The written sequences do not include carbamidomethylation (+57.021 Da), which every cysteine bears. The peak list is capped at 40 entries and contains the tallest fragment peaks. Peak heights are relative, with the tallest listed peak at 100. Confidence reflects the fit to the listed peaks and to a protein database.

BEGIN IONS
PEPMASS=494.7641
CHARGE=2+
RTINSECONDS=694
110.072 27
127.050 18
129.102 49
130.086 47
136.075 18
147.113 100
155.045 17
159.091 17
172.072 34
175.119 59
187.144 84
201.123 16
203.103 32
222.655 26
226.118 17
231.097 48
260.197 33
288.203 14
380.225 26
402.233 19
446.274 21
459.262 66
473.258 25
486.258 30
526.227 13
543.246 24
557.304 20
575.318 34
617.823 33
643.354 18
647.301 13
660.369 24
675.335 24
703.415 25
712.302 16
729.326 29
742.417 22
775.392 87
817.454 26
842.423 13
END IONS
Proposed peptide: GNNKEWIK
Est. probability: 99%
Modifications: none | Formula: C44H69N13O13 | Monoisotopic mass: 987.5138 Da | Error: -0.1 ppm | Bond coverage: 6 of 7 | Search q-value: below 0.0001 | Precursor neutral mass: 987.514 Da | Stretches of unproven order: G1-N2
Ions assigned: 147.113 -> y1+ +K, 260.197 -> y2+ +I, 446.274 -> y3+ +W, 575.318 -> y4+ +E, 703.415 -> y5+ +K, 817.454 -> y6+ +N, 172.072 -> b2+ +GN, 543.246 -> b5+ +NKE, 729.326 -> b6+ +W, 842.423 -> b7+ +I, 129.102 -> y1-H2O+, 130.086 -> y1-NH3+, 557.304 -> y4-H2O+, 155.045 -> b2-NH3+, 526.227 -> b5-NH3+, 712.302 -> b6-NH3+, 159.091 -> imm(W)

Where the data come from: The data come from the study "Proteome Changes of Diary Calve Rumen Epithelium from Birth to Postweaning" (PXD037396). Sample: Bos taurus. Recorded for this sample: strain: Holstein; material: rumen epithelium. Protein digestion was performed with trypsin. Fragmentation by HCD; spectra measured on Q Exactive HF.